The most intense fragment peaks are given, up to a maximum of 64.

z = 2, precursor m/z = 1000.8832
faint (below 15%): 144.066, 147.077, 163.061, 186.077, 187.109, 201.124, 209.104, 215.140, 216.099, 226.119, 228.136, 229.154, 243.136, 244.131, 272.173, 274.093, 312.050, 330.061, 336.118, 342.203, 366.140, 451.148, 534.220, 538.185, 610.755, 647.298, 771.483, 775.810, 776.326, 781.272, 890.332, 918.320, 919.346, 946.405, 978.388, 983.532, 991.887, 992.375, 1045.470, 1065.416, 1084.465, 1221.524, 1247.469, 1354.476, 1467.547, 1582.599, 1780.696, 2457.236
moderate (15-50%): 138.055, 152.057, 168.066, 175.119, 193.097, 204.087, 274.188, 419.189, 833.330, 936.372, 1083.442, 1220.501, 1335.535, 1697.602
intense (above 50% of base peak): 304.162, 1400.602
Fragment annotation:
y1: 175.12
a1: 193.10
int. EL-CO: 215.14
int. SQ: 216.10
int. EL: 243.14
y2: 304.16
b2: 336.12
y3: 419.19
b3: 451.15
y4: 534.22
b4: 538.19
y9++: 610.76
y5: 647.30
y12++: 775.81
b6: 781.27
y13++: 833.33
a7: 890.33
b7: 918.32
y7-NH3: 919.35
y7: 936.37
precursor-H2O++: 991.89
precursor-NH3++: 992.38
y8-H2O: 1065.42
y8: 1083.44
y9: 1220.50
y10: 1335.54
b10: 1354.48
b11: 1467.55
b12: 1582.60
b13: 1697.60
y14: 1780.70
Putative peptide: (+57.02)-YDDSQDHFC(+57.02)ELDDER
Probability: 0.80
Close rivals: anything else, 0.20

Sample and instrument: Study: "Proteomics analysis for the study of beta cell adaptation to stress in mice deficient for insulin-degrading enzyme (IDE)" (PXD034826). The sample material stems from Mus musculus. The study asks how deficiency of insulin-degrading enzyme (IDE) affects protein homeostasis and the unfolded protein response in pancreatic beta cells. Islets from three IDE knockout and three wild-type non-obese diabetic (NOD) mice were compared by label-free proteomics, each sample injected three times. Sample details: strain: NOD; material: pancreatic islets. Digestion protease: trypsin. Source instrument: timsTOF. The peak lists were processed by MaxQuant, which moves fragments of known charge to their 1+ m/z.